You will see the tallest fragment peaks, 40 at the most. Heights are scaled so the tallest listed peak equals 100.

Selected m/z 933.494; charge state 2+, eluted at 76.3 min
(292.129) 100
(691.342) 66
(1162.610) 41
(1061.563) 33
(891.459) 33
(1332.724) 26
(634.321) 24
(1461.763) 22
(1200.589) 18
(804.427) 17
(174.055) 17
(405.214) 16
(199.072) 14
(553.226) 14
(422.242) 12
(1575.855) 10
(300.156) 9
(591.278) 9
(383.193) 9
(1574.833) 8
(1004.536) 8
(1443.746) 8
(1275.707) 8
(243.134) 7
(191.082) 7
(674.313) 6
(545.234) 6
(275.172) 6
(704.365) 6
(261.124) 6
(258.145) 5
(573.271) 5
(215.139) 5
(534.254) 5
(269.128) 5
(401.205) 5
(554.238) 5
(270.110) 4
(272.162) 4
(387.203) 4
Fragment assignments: 215.139 = int(LT), 243.134 = int(IE), 258.145 = y2-NH3, 270.110 = int(GPD), 272.162 = int(GLT), 275.172 = y2, 292.129 = b2, 300.156 = int(IEG), 383.193 = int(IGPD), 387.203 = b3-H2O, 401.205 = int(EGLT), 405.214 = b3, 422.242 = y3, 534.254 = b4, 573.271 = b5-H2O, 591.278 = b5, 634.321 = y5, 674.313 = y6-NH3, 691.342 = y6, 704.365 = b6, 804.427 = y7, 891.459 = y8, 1004.536 = y9, 1061.563 = y10, 1162.610 = y11, 1275.707 = y12, 1332.724 = y13, 1443.746 = y14-H2O, 1461.763 = y14, 1574.833 = y15
Sequence: TW[+3.9949]IEGLTGLSIGPDFQK
Confidence: 90%
Matched intensity: 84%; Bonds covered: 13 of 16; Source protein: Calponin-2 (CNN2, Q99439)

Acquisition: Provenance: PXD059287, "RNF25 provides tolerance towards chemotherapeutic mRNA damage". Organism of origin: Homo sapiens. Sample conditions: strain: HAP1; material: cells; dose: 5 µM; time: 4 hours; extract: diGly (ubiquitin remnant) peptide enrichment. The sample was digested using trypsin. Fragment spectra were generated by HCD and measured on Q Exactive Plus.